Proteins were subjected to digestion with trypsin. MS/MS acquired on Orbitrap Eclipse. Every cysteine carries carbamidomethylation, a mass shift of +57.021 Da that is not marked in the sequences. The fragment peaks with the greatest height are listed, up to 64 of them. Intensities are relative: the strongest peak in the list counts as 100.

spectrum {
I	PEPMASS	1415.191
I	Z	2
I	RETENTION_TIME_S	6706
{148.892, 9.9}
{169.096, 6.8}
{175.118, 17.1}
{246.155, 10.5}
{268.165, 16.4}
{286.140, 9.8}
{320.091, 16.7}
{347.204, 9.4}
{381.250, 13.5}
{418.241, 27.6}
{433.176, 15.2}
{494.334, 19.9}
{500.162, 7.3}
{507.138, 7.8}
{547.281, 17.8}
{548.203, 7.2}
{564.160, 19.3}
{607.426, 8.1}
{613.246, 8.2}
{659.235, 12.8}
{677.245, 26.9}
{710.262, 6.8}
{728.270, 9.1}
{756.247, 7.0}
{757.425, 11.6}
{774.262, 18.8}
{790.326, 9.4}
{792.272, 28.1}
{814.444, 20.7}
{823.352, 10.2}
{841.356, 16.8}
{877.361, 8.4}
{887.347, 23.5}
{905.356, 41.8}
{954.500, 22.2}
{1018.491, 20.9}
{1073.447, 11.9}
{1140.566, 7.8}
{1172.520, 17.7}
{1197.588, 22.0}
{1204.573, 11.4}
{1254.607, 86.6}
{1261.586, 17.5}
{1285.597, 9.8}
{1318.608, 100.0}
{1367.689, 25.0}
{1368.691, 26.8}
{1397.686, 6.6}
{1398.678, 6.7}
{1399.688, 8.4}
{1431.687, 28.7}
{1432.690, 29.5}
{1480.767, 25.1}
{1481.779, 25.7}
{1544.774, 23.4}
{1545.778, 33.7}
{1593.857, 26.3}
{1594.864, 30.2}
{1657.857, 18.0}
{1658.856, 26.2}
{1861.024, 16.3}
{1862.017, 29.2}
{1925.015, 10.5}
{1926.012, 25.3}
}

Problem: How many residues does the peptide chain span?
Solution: 28 residues long.

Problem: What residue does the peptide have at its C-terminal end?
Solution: Arginine (R).

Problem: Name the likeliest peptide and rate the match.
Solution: DLGM[Oxidation]DEDLPAVLLIGGGEGM[Oxidation]GPIEATAR
Match probability: 99%

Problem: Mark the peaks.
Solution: y14 1318.608 | y14-64 1254.607 | b8 905.356 | y16 iso1 1545.778 | y17-64 iso1 1594.864 | y15 iso1 1432.690 | y20-64 iso1 1862.017 | y15 1431.687 | b7 792.272 | y4 418.241 | b6 677.245 | y15-64 iso1 1368.691 | y17-64 1593.857 | y17 iso1 1658.856 | y16-64 iso1 1481.779 | y16-64 1480.767 | y15-64 1367.689 | b8-18 887.347 | y16 1544.774 | y20-17^2 954.500 | y13-64 1197.588 | y10 1018.491 | y8 814.444 | int PAVLL 494.334 | b7-18 774.262 | y17 1657.857 | y5 547.281 | b11 1172.520 | y13 1261.586 | y1 175.118 | b8-64 841.356 | int GM[Oxidation]D 320.091 | int PAV 268.165 | y20-64 1861.024 | b4 433.176 | int LPAV 381.250 | b6-18 659.235 | b10 1073.447 | y7 757.425 | y12 1204.573 | y20 1925.015 | y2 246.155 | b3 286.140 | b12 1285.597 | y3 347.204 | b7-64 728.270 | a8 877.361 | b13 iso1 1399.688 | b6-64 613.246 | int M[Oxidation]DED 507.138 | y12-64 1140.566 | b5 548.203 | int PA 169.096 | b13 1398.678

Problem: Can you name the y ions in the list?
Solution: y1, y2, y3, y4, y5, y7, y8, y10, y12, y13, y14, y15, y16, y17 and y20.

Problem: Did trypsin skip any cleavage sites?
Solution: It has none.